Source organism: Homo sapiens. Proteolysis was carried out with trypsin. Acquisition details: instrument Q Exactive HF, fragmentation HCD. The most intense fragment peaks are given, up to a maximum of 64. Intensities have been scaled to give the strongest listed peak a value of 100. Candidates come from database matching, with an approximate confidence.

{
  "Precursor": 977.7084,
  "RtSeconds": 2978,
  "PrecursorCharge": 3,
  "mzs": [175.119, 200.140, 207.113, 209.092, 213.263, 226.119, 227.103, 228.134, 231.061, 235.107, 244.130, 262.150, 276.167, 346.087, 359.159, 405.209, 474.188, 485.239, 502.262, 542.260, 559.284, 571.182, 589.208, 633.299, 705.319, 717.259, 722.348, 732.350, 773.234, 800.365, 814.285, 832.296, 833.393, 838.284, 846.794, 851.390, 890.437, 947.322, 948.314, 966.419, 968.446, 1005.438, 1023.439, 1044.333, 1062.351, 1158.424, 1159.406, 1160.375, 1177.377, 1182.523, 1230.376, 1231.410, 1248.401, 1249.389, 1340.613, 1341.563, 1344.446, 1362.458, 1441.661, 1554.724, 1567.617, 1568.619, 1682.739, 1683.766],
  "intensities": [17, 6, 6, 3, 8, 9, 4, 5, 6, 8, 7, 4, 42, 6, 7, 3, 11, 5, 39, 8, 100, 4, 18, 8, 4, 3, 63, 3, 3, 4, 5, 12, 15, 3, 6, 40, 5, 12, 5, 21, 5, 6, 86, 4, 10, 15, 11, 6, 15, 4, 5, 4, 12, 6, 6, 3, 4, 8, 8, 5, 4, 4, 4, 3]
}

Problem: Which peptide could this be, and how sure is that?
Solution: DKDDDGGEDDDANCNLICGDEYGPETR - secure

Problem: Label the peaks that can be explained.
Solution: y1 = 175.119, int(NL-CO) = 200.140, b2-H2O = 226.119, b2-NH3 = 227.103, int(NL) = 228.134, int(DD) = 231.061, b2 = 244.130, y2 = 276.167, int(DDD) = 346.087, b3 = 359.159, y3 = 405.209, b4 = 474.188, y4-NH3 = 485.239, y4 = 502.262, y5-NH3 = 542.260, y5 = 559.284, b5 = 589.208, y6-NH3 = 705.319, y6 = 722.348, b8-H2O = 814.285, b8 = 832.296, b16-NH3²⁺ = 838.284, b16²⁺ = 846.794, y7 = 851.390, b9 = 947.322, y8 = 966.419, y9-H2O = 1005.438, y9 = 1023.439, b10-H2O = 1044.333, b10 = 1062.351, b11 = 1177.377, b13-H2O = 1344.446, b13 = 1362.458

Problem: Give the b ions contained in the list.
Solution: b2, b3, b4, b5, b8, b9, b10, b11, b13 and b16.